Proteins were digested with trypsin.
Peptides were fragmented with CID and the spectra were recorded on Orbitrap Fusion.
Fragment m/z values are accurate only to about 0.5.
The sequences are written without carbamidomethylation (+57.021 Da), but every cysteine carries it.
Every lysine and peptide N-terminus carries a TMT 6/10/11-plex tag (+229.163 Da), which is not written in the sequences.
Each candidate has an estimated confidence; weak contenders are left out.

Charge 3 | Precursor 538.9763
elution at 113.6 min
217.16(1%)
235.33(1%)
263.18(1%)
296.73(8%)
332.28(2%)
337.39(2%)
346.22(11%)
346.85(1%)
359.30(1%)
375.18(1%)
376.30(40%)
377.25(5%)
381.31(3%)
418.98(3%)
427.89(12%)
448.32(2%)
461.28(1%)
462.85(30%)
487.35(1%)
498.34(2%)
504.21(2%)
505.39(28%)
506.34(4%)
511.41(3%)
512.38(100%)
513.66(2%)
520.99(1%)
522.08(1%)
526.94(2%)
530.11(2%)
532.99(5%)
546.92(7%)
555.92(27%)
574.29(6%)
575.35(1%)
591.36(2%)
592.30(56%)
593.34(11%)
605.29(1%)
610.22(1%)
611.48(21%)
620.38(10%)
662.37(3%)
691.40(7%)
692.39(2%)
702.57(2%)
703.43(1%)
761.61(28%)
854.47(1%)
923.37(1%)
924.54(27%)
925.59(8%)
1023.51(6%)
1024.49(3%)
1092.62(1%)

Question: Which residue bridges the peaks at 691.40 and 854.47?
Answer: The separation is 163.07, consistent with tyrosine (Y) at residue mass 163.06.

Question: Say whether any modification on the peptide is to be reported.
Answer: No, there is none to report.

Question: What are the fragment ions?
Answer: y3^2 = 296.73, y4^2 = 346.22, y1 = 376.30, b5^2 = 381.31, y5-H2O^2 = 418.98, y5^2 = 427.89, b6^2 = 462.85, y2 = 505.39, y2 isotope = 506.34, b7^2 = 512.38, parent-H2O^3 = 532.99, b8-H2O^2 = 546.92, b8^2 = 555.92, y3-H2O = 574.29, y3-H2O isotope = 575.35, y3 = 592.30, y3 isotope = 593.34, b9-H2O^2 or y9-NH3^2 = 611.48, b4 = 662.37, y4 = 691.40, y4 isotope = 692.39, b5 = 761.61, y5 = 854.47, b6 = 924.54, b6 isotope = 925.59, b7 = 1023.51, b7 isotope = 1024.49

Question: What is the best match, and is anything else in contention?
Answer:
  FLDGVYVSEK, 99%

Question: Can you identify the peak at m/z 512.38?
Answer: The peak at m/z 512.38 is the ion b7^2, which here means the first 7 residues (FLDGVYV), charge 2+.

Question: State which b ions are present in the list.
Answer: b4, b5, b6, b7 and b8.

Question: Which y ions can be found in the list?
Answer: y1, y2, y3, y4 and y5.